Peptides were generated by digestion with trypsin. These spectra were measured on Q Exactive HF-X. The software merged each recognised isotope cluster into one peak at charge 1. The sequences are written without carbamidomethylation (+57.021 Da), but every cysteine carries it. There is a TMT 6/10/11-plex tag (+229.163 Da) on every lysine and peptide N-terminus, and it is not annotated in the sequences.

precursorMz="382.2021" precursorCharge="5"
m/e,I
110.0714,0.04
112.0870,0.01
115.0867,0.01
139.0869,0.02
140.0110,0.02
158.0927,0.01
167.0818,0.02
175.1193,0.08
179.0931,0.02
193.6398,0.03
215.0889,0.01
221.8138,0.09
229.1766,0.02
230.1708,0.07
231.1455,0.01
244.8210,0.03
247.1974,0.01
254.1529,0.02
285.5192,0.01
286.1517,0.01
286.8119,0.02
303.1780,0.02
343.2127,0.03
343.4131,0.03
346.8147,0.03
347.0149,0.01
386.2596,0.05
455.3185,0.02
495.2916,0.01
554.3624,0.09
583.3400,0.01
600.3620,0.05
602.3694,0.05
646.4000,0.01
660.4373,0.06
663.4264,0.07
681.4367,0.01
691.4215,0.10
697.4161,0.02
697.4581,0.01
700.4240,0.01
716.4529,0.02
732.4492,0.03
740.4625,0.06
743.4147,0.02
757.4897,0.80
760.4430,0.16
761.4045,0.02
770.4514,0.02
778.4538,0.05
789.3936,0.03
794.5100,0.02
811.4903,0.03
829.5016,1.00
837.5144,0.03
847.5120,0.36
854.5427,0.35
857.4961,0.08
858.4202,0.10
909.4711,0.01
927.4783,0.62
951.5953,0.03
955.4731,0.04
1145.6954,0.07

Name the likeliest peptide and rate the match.
RVS(ph)HS(ph)PPPKQR (99%)

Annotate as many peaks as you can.
y1+ 175.1193
y2+ 303.1780
y3+ 660.4373
y4+ 757.4897
y5+ 854.5427
y5+++ 285.5192
y6+ 951.5953
b1++ 193.6398
b4+ 789.3936
y1-NH3+ 158.0927
y2-NH3+ 286.1517
y4-NH3+ 740.4625
y5-NH3+ 837.5144
b3-H3PO4+ 554.3624
b4-H3PO4+ 691.4215
b5-H3PO4+ 858.4202
b6-H3PO4+ 955.4731
a4+ 761.4045
immonium H 110.0714
immonium R-NH3 112.0870
cleaved tag 230.1708

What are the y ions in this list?
y1, y2, y3, y4, y5 and y6.

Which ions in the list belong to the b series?
b1 and b4.

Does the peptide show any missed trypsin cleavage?
Missed after R1 and K9; count 2.

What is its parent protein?
Serine/arginine repetitive matrix protein 1 (SRRM1, Q8IYB3), residues 634 to 644.